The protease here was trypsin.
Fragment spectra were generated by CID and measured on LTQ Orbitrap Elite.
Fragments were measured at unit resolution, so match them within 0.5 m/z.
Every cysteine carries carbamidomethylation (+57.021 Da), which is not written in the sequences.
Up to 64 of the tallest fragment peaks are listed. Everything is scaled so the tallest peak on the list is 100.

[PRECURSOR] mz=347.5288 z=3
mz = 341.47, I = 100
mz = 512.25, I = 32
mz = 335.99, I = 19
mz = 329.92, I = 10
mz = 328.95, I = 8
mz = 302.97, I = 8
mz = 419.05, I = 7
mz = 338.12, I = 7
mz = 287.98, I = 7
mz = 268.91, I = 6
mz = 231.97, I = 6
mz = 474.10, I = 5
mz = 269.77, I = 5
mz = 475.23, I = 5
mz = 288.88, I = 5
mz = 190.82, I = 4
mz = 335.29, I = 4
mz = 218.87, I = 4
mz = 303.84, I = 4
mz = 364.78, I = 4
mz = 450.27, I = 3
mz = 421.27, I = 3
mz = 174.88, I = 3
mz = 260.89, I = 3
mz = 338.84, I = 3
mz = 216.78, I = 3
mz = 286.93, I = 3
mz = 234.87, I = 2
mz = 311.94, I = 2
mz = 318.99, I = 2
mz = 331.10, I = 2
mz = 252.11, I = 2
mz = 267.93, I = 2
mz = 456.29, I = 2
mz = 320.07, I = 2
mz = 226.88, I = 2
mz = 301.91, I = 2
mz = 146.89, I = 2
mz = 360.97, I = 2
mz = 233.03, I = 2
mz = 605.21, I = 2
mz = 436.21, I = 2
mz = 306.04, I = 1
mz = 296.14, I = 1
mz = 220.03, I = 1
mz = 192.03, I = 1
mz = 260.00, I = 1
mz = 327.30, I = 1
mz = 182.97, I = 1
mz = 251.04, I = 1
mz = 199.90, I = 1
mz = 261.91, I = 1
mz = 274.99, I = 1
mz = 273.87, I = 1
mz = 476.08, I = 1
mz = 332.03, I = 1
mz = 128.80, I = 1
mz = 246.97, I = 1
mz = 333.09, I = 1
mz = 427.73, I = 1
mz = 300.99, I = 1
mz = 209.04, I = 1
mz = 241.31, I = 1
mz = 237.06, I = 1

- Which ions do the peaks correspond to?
  341.47 p-H2O+++; 302.97 b6-NH3++ or b6-H2O++; 419.05 y3; 287.98 y2; 364.78 y6++; 450.27 b4; 421.27 y7++; 174.88 y1

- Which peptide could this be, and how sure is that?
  {"QALHATMLR": "firm"}

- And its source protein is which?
  Ribosomal large subunit pseudouridine synthase D (rluD, Q8X9F0), residues 277 to 285.